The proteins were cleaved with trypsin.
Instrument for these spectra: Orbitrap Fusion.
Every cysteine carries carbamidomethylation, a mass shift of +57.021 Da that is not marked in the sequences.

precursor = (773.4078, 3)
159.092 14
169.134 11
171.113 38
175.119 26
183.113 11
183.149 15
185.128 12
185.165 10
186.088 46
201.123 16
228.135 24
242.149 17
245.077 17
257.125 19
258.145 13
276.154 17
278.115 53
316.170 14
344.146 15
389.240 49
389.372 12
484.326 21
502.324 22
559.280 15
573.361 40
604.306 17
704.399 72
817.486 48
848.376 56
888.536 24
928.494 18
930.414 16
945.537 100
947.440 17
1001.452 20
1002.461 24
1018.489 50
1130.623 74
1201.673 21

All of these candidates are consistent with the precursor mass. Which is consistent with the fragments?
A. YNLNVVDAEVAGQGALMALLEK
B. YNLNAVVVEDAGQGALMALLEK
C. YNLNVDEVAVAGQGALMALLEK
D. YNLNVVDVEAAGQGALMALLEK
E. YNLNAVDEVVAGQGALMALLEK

It is C, YNLNVDEVAVAGQGALMALLEK. b and y ion matches: 13 for A, 11 for B, 15 for C, 12 for D and 12 for E.

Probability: 99%
Assigned peaks:
- 276.154: y2
- 389.240: y3
- 502.324: y4
- 573.361: y5
- 704.399: y6
- 817.486: y7
- 888.536: y8
- 945.537: y9
- 1130.623: y11
- 1201.673: y12
- 278.115: b2
- 604.306: b5
- 848.376: b7
- 947.440: b8
- 1018.489: b9
- 258.145: y2-H2O
- 930.414: b8-NH3
- 1001.452: b9-NH3
- 171.113: int(VA)
- 185.128: int(AL)
- 186.088: int(GQ)
- 228.135: int(NL)
- 242.149: int(AVA)
- 245.077: int(DE)
- 257.125: int(AGQ)
- 316.170: int(ALM)
- 344.146: int(VDE)
- 1002.461: b9-NH3 13C